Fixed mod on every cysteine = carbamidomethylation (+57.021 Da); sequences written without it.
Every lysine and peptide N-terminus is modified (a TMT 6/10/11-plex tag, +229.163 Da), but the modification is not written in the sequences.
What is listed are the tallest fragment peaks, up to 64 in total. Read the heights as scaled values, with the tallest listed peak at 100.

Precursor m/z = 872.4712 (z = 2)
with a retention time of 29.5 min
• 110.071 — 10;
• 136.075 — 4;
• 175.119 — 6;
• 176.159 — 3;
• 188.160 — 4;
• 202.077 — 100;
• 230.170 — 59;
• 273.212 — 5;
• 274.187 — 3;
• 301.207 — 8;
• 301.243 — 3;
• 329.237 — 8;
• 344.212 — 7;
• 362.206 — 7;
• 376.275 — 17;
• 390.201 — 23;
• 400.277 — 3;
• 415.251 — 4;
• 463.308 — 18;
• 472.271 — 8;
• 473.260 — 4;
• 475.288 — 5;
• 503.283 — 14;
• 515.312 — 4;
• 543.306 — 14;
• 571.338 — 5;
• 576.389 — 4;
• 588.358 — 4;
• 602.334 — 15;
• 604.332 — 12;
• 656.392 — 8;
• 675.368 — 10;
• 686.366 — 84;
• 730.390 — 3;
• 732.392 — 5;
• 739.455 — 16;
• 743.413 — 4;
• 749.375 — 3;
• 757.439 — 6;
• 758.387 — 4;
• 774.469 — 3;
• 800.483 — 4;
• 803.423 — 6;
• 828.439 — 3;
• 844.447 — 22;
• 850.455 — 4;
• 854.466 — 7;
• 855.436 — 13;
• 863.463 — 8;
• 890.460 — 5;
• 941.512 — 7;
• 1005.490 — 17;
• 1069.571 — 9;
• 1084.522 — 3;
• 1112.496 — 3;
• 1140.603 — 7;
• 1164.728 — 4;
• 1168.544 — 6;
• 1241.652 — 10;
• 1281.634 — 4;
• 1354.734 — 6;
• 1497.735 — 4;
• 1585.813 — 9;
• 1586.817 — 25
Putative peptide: CITAGASDYISK
Reliability: confident, 99%
Also possible: none found
Elemental formula: C70[13C]8H128N16[15N]2O24S; Precursor mass error: -0.0 ppm; Bond coverage: 11 of 11; Observed mass: 1742.928 Da; Order not shown by the fragments: none
Assigned peaks: [(230.170, "whole tag"), (390.201, "b1"), (463.308, "y2"), (376.275, "y1"), (1005.490, "b8"), (739.455, "y4"), (503.283, "b2"), (604.332, "b3"), (1241.652, "y10"), (675.368, "b4"), (1069.571, "y8"), (863.463, "p-H2O++"), (362.206, "a1"), (1140.603, "y9"), (941.512, "y6"), (1354.734, "y11"), (1168.544, "b9"), (803.423, "b6"), (475.288, "a2"), (732.392, "b5"), (890.460, "b7"), (136.075, "imm. Y"), (576.389, "y3"), (1281.634, "b10")]

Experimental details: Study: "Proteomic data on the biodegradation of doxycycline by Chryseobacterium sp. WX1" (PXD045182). The sample derives from Chryseobacterium sp. P567. Recorded for this sample: strain: WX1; material: cells; time: 24 h; medium: doxycycline degradation medium. Digest: trypsin. Which instrument and fragmentation? Orbitrap Exploris 480 and HCD.